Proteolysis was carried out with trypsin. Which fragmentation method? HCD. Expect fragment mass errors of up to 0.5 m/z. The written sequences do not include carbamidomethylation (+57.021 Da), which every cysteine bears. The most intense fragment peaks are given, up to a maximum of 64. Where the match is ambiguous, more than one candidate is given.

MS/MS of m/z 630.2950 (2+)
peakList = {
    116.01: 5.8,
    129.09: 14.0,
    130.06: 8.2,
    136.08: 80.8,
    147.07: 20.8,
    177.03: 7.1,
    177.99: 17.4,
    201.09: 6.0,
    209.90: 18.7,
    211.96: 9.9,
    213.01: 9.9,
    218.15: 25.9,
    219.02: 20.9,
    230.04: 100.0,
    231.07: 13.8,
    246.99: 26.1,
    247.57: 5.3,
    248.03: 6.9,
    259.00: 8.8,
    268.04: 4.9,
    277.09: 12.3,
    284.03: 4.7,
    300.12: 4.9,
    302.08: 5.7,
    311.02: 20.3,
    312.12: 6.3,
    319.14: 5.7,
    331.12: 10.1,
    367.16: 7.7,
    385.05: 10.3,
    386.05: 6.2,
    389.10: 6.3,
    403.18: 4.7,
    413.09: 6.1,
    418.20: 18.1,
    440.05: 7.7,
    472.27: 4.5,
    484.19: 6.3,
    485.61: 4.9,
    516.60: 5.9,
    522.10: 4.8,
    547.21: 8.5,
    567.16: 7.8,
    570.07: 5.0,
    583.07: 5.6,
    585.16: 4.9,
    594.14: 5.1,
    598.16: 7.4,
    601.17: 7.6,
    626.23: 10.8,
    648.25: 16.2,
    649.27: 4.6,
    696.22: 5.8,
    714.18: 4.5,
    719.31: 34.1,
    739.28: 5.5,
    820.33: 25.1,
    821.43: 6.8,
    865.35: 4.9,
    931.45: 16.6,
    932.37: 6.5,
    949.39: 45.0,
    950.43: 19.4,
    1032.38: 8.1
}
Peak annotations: [(147.07, "y1 +K"), (218.15, "y2 +A"), (331.12, "y3 +L"), (418.20, "y4 +S"), (547.21, "y5 +E"), (648.25, "y6 +T"), (719.31, "y7 +A"), (820.33, "y8 +T"), (949.39, "y9 +E"), (311.02, "b2 +YM(ox)"), (440.05, "b3 +E"), (129.09, "y1-18"), (201.09, "y2-17"), (931.45, "y9-18"), (594.14, "b5-18"), (649.27, "y6 iso1"), (821.43, "y8 iso1"), (950.43, "y9 iso1")]
First choice: YM(ox)ETATESLAK - 99%
Chemical formula: C53H86N12O21S; Precursor error: +0.3 ppm; Intensity explained: 36%; Backbone bonds with an ion: 9 of 10; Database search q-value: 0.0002; Residues the ladder does not order: Y1-M2